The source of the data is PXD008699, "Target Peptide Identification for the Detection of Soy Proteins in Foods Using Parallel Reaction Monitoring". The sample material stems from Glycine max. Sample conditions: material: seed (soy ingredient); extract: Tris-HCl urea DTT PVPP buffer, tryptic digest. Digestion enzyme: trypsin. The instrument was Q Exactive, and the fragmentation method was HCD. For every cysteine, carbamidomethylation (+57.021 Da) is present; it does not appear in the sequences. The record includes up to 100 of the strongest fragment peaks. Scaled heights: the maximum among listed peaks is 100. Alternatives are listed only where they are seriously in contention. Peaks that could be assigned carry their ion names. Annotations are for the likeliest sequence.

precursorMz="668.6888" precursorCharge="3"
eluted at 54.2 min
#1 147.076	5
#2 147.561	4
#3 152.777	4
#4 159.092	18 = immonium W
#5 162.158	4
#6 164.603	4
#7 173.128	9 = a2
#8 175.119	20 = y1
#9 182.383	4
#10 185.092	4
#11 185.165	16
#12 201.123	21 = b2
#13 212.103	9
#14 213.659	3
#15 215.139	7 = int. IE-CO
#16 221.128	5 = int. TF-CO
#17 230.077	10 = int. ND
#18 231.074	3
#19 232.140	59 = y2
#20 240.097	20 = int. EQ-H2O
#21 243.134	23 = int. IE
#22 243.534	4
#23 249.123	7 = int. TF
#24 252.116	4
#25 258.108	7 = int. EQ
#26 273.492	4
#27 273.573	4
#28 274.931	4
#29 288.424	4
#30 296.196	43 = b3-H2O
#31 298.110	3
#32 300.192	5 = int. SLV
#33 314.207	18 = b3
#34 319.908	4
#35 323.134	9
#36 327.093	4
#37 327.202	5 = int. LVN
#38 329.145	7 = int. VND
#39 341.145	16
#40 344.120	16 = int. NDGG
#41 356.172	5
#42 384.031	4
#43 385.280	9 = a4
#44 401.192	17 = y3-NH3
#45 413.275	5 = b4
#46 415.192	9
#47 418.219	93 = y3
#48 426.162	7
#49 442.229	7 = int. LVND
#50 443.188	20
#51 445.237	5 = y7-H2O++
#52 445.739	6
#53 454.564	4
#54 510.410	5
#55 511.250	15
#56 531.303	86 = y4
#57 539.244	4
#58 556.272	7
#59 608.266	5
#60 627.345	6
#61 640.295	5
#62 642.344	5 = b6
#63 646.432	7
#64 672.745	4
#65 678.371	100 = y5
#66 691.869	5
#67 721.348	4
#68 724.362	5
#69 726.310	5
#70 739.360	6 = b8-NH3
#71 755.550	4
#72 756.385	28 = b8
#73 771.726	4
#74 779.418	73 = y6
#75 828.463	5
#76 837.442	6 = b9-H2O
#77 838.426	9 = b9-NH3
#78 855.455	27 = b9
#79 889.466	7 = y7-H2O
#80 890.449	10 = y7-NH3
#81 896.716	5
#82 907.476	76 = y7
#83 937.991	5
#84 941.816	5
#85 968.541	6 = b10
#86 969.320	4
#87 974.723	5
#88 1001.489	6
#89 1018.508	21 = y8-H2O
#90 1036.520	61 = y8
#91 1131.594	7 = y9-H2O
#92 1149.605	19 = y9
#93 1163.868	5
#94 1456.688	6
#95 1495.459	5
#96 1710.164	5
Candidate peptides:
- LSLVNDGGVIEQTFLWGR 99%
Calculated mass: 2003.0476 Da
Bonds covered: 14 of 17
Precursor neutral mass: 2003.045 Da